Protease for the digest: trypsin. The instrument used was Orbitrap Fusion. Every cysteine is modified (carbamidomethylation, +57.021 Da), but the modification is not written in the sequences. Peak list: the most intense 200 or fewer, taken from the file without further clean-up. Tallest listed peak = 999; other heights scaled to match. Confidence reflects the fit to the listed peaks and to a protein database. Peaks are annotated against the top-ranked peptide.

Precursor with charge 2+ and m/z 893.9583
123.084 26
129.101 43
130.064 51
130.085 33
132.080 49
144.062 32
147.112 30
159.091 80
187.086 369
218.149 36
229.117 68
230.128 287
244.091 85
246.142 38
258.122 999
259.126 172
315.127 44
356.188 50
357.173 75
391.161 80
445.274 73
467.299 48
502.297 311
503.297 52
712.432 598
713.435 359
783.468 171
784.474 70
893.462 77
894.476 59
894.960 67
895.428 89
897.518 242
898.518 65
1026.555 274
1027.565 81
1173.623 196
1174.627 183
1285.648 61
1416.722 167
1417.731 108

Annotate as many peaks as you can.
147.11 -> y1 +K, 218.15 -> y2 +A, 445.27 -> y5 +GGL, 502.30 -> y6 +G, 712.43 -> y8 +PI, 783.47 -> y9 +A, 897.52 -> y10 +N, 1026.56 -> y11 +E, 1173.62 -> y12 +F, 258.12 -> b2 +AW, 129.10 -> y1-H2O, 130.09 -> y1-NH3, 230.13 -> a2, 229.12 -> internal ID, 244.09 -> internal DQ, 315.13 -> internal ENA, 357.17 -> internal IDQ, 391.16 -> internal DQF, 159.09 -> Imm-W, 259.13 -> b2 M+1, 503.30 -> y6 M+1, 713.44 -> y8 M+1, 784.47 -> y9 M+1, 898.52 -> y10 M+1, 1027.57 -> y11 M+1, 1174.63 -> y12 M+1

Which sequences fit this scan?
{"AWIDQFENAPIGGGLAK": "99%"}

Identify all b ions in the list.
b2.